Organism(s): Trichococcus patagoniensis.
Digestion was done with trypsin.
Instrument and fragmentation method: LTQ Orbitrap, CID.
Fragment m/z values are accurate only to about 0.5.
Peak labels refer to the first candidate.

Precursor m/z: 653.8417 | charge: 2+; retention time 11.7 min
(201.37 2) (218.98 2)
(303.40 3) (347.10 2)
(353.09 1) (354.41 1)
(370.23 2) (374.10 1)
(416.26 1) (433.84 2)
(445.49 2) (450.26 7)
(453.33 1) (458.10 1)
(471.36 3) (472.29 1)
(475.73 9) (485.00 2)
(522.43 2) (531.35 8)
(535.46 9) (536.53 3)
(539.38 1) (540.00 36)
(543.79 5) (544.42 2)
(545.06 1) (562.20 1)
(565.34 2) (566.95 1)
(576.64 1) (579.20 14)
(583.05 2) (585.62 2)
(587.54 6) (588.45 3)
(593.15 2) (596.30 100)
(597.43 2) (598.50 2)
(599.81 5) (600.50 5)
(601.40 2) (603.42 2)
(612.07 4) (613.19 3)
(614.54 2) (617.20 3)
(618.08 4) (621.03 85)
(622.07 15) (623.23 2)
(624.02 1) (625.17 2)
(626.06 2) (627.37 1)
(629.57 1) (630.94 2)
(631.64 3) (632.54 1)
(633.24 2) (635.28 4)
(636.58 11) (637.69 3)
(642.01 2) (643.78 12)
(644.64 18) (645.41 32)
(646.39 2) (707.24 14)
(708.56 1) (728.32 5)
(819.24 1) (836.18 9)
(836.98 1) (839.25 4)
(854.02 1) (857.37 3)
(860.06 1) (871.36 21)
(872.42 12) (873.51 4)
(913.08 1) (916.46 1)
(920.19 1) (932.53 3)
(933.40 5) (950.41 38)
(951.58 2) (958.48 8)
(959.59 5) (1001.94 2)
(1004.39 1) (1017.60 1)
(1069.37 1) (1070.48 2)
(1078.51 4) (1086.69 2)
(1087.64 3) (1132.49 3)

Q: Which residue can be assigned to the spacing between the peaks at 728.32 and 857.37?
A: Difference 129.05, in line with glutamate (E) (residue mass 129.04).

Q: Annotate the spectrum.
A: 596.30: y9++, 950.41: y7, 540.00: y8++, 644.64: precursor-H2O++, 707.24: y5, 579.20: y4, 475.73: y7++, 836.18: y6, 450.26: y3, 728.32: b6, 933.40: y7-NH3, 839.25: b7-H2O, 1078.51: y8, 857.37: b7, 1132.49: b9, 932.53: y7-H2O, 471.36: b4, 951.58: y7 isotope, 472.29: b4 isotope

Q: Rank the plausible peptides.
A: DIKNEKEFQR, confident

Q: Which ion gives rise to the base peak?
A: Identity of m/z 596.30: y9++ - the last 9 residues (IKNEKEFQR), charge 2+.